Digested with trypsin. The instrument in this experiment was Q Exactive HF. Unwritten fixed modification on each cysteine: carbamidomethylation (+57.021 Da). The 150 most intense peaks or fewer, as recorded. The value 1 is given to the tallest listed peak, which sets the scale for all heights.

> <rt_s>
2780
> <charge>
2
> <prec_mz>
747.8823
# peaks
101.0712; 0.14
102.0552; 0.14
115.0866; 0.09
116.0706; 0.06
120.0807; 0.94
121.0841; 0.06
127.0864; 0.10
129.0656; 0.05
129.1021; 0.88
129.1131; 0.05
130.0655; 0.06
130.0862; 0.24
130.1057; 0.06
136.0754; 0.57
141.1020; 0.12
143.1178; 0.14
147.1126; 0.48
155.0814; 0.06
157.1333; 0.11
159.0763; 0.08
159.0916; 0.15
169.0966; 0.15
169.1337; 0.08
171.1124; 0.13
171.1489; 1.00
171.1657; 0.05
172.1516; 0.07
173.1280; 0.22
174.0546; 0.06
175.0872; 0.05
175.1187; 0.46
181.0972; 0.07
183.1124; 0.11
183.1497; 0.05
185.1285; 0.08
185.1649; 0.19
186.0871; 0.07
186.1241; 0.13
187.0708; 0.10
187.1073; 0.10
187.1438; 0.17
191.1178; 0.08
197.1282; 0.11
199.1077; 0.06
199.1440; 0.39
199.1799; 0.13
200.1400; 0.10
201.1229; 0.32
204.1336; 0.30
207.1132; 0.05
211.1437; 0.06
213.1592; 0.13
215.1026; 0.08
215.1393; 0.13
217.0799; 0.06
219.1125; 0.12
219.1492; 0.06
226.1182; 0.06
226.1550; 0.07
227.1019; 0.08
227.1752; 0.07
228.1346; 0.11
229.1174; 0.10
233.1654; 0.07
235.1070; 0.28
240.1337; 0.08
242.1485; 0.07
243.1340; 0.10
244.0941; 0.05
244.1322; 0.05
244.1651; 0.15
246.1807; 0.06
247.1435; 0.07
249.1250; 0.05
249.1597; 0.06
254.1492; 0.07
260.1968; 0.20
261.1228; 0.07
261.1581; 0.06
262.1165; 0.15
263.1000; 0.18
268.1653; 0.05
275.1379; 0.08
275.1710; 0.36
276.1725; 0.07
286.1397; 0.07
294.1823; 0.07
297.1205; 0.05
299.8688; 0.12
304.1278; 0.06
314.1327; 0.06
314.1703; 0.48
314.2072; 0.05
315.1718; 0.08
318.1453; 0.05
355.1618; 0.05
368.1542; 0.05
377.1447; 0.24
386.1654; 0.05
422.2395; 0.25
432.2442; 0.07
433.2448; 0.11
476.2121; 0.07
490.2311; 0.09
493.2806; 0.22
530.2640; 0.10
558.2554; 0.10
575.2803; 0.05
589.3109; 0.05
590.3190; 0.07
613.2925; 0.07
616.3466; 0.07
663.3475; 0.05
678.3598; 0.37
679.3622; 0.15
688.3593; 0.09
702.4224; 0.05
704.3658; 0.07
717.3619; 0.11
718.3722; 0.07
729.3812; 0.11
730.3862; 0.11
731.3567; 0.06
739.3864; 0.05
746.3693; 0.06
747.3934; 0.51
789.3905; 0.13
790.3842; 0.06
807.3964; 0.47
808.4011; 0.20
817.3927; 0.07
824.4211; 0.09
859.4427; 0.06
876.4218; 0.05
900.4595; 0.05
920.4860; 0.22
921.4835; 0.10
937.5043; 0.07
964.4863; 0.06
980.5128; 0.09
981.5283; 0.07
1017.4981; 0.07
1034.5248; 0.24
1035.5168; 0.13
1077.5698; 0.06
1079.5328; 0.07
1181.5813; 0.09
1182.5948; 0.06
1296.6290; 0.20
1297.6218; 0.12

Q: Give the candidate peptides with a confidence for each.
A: VVDFNIEGQAFAGK, very strong, 99%

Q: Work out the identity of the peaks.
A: Q immonium 101.0712, E immonium 102.0552, F immonium 120.0807, F immonium 13C 121.0841, int(AG) 129.0656, y1-H2O 129.1021, y1-NH3 130.0862, y1 147.1126, int(EG-CO) 159.0763, a2 171.1489, a2 13C 172.1516, int(GQ) 186.0871, y2-H2O 186.1241, int(EG) 187.0708, y2-NH3 187.1073, int(AF-CO) 191.1178, b2 199.1440, int(NI-CO) 200.1400, y2 204.1336, int(VD) 215.1026, int(IE-CO) 215.1393, int(AF) 219.1125, int(NI) 228.1346, int(DF-CO) 235.1070, int(IE) 243.1340, int(FN) 262.1165, int(DF) 263.1000, y3 275.1710, y3 13C 276.1725, b3 314.1703, b3 13C 315.1718, int(DFN) 377.1447, int(EGQA) 386.1654, y4 422.2395, int(VDFN) 476.2121, int(DFNI) 490.2311, y5 493.2806, b5-NH3 558.2554, b5 575.2803, y7 678.3598, y7 13C 679.3622, b6 688.3593, y8-H2O 789.3905, y8-NH3 790.3842, y8 807.3964, y8 13C 808.4011, y9 920.4860, y9 13C 921.4835, y10-NH3 1017.4981, y10 1034.5248, y11 1181.5813, y11 13C 1182.5948, y12 1296.6290, y12 13C 1297.6218